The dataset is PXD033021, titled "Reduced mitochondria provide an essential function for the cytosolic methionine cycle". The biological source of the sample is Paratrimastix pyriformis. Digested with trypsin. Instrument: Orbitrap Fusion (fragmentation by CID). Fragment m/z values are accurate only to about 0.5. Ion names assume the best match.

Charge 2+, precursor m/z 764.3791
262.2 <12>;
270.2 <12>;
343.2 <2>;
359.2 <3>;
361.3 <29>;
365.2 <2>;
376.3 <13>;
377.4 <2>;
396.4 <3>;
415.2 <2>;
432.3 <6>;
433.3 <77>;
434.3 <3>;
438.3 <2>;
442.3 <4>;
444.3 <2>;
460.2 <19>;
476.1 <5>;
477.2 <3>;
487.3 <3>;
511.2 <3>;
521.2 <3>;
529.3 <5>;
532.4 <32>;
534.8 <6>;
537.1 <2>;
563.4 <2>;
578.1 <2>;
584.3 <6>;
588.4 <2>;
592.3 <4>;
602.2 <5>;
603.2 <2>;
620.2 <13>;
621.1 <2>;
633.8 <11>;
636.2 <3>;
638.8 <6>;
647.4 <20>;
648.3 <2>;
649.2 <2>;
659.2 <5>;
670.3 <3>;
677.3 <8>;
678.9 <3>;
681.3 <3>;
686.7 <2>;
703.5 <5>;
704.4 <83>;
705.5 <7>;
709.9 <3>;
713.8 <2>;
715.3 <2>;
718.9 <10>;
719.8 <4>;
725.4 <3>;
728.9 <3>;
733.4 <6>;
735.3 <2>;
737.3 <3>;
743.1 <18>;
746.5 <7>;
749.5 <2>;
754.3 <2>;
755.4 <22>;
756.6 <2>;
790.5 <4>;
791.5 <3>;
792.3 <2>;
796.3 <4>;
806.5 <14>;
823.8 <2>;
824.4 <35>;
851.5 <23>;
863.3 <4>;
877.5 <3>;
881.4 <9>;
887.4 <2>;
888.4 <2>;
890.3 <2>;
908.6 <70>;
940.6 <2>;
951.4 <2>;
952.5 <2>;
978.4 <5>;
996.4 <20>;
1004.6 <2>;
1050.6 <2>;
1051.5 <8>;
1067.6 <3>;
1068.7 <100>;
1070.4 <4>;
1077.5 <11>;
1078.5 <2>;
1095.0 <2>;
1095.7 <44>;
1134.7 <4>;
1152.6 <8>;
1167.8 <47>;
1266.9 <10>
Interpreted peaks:
y1 376.3
y2 433.3
y3 532.4
y4 647.4
y5 704.4
y6 851.5
y7 908.6
y8 1068.7
y9 1167.8
y10 1266.9
y10^2 633.8
b2 262.2
b3 361.3
b4 460.2
b5 620.2
b6 677.3
b7 824.4
b8 881.4
b9 996.4
b10 1095.7
b11 1152.6
y1-NH3 359.2
y8-H2O 1050.6
y8-NH3 1051.5
b3-H2O 343.2
b4-H2O 442.3
b5-H2O 602.2
b6-H2O 659.2
b7-H2O 806.5
b8-H2O 863.3
b9-H2O 978.4
b10-H2O 1077.5
b11-H2O 1134.7
a4 432.3
a5 592.3
a10 1067.6
precursor-H2O^2 755.4
y1+i 377.4
y2+i 434.3
b5-H2O+i 603.2
b5+i 621.1
y4+i 648.3
y5+i 705.5
b10-H2O+i 1078.5
Ranked matches:
1) TC[Carbamidomethyl]VVC[Carbamidomethyl]GFGDVGK[TMT6plex]: very high
Precursor error: +0.8 ppm
Share of listed intensity explained: 81%
Protein match: Adenosylhomocysteinase (PAPYR_7721, A0ABQ8UEP3)
Protein's organism: Paratrimastix pyriformis